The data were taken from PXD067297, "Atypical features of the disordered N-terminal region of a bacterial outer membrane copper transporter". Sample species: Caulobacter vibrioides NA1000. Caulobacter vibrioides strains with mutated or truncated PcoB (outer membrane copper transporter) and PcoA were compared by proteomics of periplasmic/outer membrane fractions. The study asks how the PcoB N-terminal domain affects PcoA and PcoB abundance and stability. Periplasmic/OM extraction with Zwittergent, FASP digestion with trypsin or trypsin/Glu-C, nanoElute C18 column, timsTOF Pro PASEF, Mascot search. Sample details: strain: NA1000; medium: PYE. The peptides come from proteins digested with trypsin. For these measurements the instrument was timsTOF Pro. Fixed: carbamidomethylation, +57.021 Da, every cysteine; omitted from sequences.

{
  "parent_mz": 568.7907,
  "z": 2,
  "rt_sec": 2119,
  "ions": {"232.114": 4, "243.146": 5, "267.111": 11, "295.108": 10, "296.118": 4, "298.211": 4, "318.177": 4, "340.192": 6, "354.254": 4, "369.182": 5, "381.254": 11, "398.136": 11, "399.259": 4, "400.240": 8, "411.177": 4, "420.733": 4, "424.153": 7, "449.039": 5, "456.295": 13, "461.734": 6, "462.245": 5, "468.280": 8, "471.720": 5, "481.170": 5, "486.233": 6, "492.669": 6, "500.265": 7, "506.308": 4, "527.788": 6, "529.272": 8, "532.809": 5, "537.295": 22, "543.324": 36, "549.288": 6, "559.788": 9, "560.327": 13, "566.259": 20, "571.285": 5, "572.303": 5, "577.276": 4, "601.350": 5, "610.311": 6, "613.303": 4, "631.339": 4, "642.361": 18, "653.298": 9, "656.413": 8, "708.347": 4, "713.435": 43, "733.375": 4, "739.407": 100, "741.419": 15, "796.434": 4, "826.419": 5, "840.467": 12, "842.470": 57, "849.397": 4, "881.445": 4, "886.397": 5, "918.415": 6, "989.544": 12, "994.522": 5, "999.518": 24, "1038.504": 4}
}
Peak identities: b2 = 295.108 | b3 = 424.153 | y4 = 456.295 | b4 = 481.170 | y5 = 543.324 | p-18^2 = 559.788 | y6 = 656.413 | y7 = 713.435 | y8 = 842.470 | y9 = 989.544
Shortlist:
  M[Oxidation]FEGLSPLAR: secure
Elemental formula: C50H81N13O15S; Precursor error: -2.4 ppm; Explained intensity: 29%; Protein match: Lysine--tRNA ligase (lysS, B8GXH3); Location: 1-10; Organism: Caulobacter vibrioides; Order not fixed by the main ion series: P7-R10
Probably mixed in: LALTPLEPQR/2 at m/z 569.33, with b3 = 298.211 | b4 = 399.259 | y4 = 529.272 | y6 = 739.407